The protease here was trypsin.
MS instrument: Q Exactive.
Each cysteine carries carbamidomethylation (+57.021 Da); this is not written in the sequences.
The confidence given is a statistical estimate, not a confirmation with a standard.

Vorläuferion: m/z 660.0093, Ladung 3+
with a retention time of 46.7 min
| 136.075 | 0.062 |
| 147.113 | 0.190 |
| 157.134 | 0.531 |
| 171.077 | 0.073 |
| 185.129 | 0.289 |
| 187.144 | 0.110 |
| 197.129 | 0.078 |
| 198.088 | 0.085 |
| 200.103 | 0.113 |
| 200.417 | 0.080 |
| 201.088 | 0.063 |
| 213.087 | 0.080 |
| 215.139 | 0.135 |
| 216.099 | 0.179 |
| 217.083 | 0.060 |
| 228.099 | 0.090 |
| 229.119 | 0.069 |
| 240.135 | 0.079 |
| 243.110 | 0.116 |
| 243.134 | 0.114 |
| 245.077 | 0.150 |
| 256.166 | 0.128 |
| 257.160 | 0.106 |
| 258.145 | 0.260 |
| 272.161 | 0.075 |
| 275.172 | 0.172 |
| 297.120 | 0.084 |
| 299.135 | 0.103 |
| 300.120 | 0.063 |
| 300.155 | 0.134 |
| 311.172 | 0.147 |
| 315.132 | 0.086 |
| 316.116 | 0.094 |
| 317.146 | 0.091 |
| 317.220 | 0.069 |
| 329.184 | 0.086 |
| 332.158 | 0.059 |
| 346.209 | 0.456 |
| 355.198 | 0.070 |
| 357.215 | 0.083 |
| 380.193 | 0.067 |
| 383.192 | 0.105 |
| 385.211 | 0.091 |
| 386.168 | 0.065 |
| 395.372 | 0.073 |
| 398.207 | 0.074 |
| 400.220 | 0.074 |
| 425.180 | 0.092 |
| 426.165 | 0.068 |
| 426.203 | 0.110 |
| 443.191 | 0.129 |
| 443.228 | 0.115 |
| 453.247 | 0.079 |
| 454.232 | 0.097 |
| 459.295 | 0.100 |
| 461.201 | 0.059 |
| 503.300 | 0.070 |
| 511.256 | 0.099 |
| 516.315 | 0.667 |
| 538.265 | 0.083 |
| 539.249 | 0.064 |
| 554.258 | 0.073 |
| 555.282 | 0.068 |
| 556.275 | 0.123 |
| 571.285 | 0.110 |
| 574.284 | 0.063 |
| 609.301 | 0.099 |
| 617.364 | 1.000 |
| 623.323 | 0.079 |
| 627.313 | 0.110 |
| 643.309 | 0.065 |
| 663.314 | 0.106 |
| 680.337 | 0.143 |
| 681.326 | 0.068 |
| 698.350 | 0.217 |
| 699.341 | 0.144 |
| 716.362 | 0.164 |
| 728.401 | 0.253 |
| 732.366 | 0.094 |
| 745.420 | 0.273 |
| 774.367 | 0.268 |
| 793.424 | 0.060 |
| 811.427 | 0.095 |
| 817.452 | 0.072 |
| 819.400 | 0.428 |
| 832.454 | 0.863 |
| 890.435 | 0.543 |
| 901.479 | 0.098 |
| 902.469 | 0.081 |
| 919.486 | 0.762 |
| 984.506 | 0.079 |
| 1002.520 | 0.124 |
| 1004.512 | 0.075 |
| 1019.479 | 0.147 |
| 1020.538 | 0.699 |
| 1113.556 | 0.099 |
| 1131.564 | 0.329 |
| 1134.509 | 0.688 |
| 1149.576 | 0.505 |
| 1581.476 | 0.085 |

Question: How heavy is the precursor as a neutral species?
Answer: Neutral mass: 1977.006 Da; formula: (m/z − 1.00728) × 3.

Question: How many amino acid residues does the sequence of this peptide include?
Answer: Its length is 20 residues.

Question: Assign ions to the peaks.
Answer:
- 147.113: y1
- 187.144: int(TI-CO)
- 197.129: int(TI-H2O)
- 198.088: int(TN-H2O)
- 200.103: int(AQ)
- 215.139: int(TI)
- 216.099: int(TN)
- 228.099: b3-H2O
- 243.134: int(IE)
- 256.166: int(IAA)
- 257.160: y2-H2O
- 258.145: y2-NH3
- 272.161: int(TGL)
- 275.172: y2
- 299.135: int(TNT-H2O)
- 317.146: int(TNT)
- 329.184: y3-NH3
- 346.209: y3
- 357.215: int(TIAA)
- 385.211: int(AAIE)
- 400.220: int(NTIA)
- 443.191: b5-H2O
- 459.295: y4
- 461.201: b5
- 516.315: y5
- 556.275: b6-H2O
- 574.284: b6
- 617.364: y6
- 623.323: y12-NH3 2+
- 627.313: b7-H2O
- 698.350: b8-H2O
- 716.362: b8
- 728.401: y7-NH3
- 745.420: y7
- 811.427: b9-H2O
- 832.454: y8
- 901.479: y9-H2O
- 919.486: y9
- 1002.520: y10-H2O
- 1020.538: y10
- 1131.564: y11-H2O
- 1149.576: y11

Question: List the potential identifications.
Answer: GSTNTIAAIETSSQTGLAQK, 0.99
Likely interfering peptide: ALDEASDNWGIK/2 at m/z 659.82, with b2 185.129, b3 300.155, y3 317.220, y4 503.300, y6 732.366, y7 819.400, y8 890.435, y9 1019.479, y10 1134.509